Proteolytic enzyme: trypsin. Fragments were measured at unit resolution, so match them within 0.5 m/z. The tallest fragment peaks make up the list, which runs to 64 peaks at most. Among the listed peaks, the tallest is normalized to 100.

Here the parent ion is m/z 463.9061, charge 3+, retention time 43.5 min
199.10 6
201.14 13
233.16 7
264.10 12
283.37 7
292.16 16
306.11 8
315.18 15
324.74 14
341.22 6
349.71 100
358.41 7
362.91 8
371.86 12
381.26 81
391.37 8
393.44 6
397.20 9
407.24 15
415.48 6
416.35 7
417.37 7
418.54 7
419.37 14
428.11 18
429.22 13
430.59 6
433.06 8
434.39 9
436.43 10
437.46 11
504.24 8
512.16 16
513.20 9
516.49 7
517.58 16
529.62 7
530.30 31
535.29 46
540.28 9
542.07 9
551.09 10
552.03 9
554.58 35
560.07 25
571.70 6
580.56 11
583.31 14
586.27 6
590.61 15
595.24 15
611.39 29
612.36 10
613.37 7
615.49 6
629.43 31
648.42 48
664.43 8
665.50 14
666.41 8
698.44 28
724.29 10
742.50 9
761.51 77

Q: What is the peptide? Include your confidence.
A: EAASNGVLIQMEK (very strong)

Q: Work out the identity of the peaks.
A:
381.26  y6++
761.51  y6
648.42  y5
535.29  y4
530.30  b6
629.43  b7
611.39  b7-H2O
560.07  y10++
407.24  y3
315.18  b7++
324.74  y5++
201.14  b2
371.86  b8++
612.36  b7-H2O M+1
742.50  b8
362.91  b8-H2O++
516.49  y9++
341.22  b4-H2O

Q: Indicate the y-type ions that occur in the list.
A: y3, y4, y5, y6, y9 and y10.

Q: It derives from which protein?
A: Cerebellin-1 (Cbln1, Q9R171, Mus musculus), residues 151 to 163 (not unique: other genes encoding it, 1).